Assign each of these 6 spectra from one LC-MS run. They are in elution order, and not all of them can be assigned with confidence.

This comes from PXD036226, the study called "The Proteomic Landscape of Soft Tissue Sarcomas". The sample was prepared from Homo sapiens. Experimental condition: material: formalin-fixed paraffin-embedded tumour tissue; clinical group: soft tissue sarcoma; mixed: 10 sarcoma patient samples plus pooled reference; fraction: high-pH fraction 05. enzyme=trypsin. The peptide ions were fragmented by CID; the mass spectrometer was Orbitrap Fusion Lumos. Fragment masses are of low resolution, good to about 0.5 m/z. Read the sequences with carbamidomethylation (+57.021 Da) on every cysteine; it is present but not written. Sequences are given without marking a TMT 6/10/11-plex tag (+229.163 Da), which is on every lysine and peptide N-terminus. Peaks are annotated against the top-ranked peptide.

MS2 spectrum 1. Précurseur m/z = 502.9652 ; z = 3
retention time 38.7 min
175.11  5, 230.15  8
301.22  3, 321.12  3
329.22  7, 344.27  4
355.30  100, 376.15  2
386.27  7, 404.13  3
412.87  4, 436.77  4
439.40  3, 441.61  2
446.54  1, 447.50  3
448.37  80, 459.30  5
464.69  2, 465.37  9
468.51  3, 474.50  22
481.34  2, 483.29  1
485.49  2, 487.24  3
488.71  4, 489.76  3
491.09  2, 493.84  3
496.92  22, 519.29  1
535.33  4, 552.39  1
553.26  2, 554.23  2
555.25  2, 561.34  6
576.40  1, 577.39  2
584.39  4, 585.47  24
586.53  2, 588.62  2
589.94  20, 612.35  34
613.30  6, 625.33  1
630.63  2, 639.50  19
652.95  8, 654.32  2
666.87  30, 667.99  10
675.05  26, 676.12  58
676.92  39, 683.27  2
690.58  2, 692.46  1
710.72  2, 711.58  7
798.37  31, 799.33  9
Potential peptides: not identified

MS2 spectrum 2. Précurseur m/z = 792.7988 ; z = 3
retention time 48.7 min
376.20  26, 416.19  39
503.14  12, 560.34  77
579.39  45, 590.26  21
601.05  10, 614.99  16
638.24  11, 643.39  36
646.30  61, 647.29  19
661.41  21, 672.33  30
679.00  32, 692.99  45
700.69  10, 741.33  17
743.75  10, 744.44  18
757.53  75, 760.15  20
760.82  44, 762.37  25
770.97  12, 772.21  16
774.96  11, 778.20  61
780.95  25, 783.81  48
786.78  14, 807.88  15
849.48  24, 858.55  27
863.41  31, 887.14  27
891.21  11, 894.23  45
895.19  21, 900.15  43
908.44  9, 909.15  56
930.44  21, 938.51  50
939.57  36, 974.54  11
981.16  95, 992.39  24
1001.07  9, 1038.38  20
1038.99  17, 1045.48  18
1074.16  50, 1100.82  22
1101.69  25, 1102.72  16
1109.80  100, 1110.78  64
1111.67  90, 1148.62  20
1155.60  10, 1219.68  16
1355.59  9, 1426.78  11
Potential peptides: no reliable match

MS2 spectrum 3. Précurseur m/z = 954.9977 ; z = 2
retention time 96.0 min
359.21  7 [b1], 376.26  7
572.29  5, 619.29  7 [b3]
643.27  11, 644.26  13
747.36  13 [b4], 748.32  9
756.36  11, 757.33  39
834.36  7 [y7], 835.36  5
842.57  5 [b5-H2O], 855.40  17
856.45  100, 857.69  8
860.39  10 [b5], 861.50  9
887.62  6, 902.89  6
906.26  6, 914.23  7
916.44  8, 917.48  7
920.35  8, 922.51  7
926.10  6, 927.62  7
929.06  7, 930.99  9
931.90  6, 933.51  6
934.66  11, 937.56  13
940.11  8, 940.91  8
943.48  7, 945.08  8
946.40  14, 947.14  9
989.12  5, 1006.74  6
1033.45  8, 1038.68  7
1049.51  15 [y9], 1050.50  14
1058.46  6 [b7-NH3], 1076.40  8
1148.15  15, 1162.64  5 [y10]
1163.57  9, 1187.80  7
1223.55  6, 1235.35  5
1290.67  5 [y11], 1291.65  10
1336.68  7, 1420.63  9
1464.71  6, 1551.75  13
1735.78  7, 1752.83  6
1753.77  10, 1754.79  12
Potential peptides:
1) Q(deam)MEQISQFLQAAER 0.55
2) QMEQ(deam)ISQFLQAAER 0.15
3) none of these 0.30
Same sequence; the site is what is uncertain.

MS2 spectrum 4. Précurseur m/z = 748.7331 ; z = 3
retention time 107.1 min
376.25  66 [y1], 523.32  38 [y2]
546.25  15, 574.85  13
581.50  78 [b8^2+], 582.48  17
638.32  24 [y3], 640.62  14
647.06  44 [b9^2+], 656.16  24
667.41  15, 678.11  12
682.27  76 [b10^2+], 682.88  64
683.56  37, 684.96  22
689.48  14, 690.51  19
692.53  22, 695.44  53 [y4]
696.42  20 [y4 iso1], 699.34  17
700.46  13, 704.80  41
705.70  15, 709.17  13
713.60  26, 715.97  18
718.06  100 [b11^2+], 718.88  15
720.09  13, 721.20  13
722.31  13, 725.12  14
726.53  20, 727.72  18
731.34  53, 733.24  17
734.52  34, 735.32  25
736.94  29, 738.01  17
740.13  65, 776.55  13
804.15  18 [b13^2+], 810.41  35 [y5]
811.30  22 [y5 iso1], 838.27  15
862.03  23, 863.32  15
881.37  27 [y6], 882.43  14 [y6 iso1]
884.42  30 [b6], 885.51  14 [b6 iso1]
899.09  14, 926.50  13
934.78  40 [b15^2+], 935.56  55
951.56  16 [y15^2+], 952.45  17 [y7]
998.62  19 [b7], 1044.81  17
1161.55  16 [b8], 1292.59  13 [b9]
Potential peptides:
1) LN(deam)LEAINYMAADGDFK 0.70
2) LNLEAIN(deam)YMAADGDFK 0.20
Same sequence; the site is what is uncertain.

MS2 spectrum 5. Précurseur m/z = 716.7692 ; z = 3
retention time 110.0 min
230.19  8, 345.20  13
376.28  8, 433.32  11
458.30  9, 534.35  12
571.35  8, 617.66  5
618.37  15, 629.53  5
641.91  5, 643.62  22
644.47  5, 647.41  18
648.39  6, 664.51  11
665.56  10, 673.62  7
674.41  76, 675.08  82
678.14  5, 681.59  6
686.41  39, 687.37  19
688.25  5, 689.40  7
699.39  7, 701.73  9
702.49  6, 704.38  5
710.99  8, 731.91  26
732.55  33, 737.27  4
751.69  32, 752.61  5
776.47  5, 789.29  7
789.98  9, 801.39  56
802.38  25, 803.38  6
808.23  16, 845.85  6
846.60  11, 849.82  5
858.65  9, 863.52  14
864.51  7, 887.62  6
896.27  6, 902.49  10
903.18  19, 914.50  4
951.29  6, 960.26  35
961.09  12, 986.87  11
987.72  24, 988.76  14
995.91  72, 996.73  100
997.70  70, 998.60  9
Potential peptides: none found

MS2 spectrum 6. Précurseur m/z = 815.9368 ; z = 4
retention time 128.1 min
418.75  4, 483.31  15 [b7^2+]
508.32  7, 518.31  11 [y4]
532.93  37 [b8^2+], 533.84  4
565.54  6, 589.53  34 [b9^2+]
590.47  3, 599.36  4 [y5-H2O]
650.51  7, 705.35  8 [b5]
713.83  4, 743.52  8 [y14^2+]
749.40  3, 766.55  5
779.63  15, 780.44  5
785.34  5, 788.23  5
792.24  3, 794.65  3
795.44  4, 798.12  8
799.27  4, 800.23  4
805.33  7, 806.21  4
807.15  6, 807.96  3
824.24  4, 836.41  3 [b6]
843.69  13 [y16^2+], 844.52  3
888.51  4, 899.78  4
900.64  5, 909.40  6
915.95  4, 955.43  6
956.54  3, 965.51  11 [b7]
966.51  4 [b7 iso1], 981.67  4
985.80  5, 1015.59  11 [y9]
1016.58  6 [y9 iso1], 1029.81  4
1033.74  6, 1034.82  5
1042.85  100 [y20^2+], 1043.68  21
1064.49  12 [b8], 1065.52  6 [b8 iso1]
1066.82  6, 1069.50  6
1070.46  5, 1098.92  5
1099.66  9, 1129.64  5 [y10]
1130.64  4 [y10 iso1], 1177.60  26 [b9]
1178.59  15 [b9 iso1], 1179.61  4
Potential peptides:
1) AFADAMEVIPSTLAEN(deam)AGLNPISTVTELR 0.80
2) AFADAMEVIPSTLAENAGLN(deam)PISTVTELR 0.15
Same sequence; the site is what is uncertain.